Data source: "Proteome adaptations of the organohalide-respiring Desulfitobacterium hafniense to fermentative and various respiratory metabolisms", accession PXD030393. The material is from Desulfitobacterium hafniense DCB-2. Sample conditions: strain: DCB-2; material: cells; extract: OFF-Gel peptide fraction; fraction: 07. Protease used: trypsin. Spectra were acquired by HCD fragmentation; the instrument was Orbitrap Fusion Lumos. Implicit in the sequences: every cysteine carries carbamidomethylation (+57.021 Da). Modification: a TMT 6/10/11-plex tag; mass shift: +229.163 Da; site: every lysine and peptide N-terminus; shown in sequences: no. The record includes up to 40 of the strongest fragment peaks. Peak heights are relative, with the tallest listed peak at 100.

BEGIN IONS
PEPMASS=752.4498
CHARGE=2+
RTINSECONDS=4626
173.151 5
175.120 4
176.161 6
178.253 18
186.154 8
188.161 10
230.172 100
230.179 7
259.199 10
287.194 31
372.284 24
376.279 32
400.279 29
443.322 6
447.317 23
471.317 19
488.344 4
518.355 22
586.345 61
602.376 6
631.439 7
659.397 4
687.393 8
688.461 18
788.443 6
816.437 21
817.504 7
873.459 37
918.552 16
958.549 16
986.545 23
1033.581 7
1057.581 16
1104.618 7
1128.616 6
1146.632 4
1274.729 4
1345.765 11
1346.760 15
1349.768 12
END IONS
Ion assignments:
ion	m/z
y1	376.279
y2	447.317
y3	518.355
y4	631.439
y5	688.461
y6	817.504
y7	918.552
y8	1033.581
y9	1104.618
b1	287.194
b2	400.279
b3	471.317
b4	586.345
b5	687.393
b6	816.437
b7	873.459
b8	986.545
b9	1057.581
b10	1128.616
a1	259.199
a2	372.284
a3	443.322
a5	659.397
a6	788.443
a8	958.549
whole tag	230.172
Likeliest peptide: GLAN[Deamidated]TEGLAAK [very high, 99%]
Error: +9.3 ppm
Explained intensity: 83%
Organism: Desulfitobacterium hafniense
Residues the ladder does not order: none